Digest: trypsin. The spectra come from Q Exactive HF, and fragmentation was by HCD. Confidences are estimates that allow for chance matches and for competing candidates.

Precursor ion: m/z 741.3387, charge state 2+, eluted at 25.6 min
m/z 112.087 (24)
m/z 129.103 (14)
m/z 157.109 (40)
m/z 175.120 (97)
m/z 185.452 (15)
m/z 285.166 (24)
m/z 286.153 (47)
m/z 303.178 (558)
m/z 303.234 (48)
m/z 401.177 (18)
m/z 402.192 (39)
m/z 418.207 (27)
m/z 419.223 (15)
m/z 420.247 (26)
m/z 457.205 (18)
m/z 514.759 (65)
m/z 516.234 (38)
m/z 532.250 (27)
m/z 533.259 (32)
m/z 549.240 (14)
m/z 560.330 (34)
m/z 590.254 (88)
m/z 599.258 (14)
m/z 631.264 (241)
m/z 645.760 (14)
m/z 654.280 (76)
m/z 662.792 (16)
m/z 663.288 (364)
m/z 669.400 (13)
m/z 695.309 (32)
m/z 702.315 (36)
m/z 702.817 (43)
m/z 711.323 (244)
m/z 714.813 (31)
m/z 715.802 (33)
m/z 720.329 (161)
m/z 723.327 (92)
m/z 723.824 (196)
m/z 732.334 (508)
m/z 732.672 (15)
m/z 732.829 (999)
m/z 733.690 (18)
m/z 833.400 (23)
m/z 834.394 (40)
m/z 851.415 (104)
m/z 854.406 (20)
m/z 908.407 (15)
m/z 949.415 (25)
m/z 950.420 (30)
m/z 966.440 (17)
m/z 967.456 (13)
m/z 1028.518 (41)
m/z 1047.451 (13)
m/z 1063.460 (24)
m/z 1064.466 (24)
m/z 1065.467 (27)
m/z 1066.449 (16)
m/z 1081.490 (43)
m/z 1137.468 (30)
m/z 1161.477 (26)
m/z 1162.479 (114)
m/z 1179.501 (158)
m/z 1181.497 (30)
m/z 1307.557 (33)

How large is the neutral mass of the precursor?
By the relation M = (m/z − 1.00728) × 2, M is 1480.663 Da.

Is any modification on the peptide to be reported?
No modifications to list.

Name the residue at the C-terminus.
Arginine (R)

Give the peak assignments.
175.120 [y1+], 303.178 [y2+], 418.207 [y3+], 532.250 [y4+], 851.415 [y6+], 966.440 [y7+], 402.192 [b4+], 516.234 [b5+], 631.264 [b6+], 950.420 [b8+], 1064.466 [b9+], 1179.501 [b10+], 590.254 [b10++], 1307.557 [b11+], 654.280 [b11++], 157.109 [y1-H2O+], 285.166 [y2-H2O+], 286.153 [y2-NH3+], 401.177 [y3-NH3+], 833.400 [y6-H2O+], 834.394 [y6-NH3+], 949.415 [y7-NH3+], 1063.460 [y8-NH3+], 1047.451 [b9-NH3+], 1161.477 [b10-H2O+], 1162.479 [b10-NH3+], 645.760 [b11-NH3++], 732.334 [parent-H2O++], 732.829 [parent-NH3++], 549.240 [int RNDY], 112.087 [Imm-R-NH3], 1065.467 [b9+ M+1]

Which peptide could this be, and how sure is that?
MGGRNDYRNDQR
Probability: 99%

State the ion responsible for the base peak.
The peak at m/z 732.829 belongs to parent-NH3++, i.e. the whole peptide after loss of ammonia.

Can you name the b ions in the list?
b4, b5, b6, b8, b9, b10 and b11.

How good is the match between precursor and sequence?
m/z (calc) = 741.3368; error = +2.6 ppm.

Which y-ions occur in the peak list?
y1, y2, y3, y4, y6 and y7.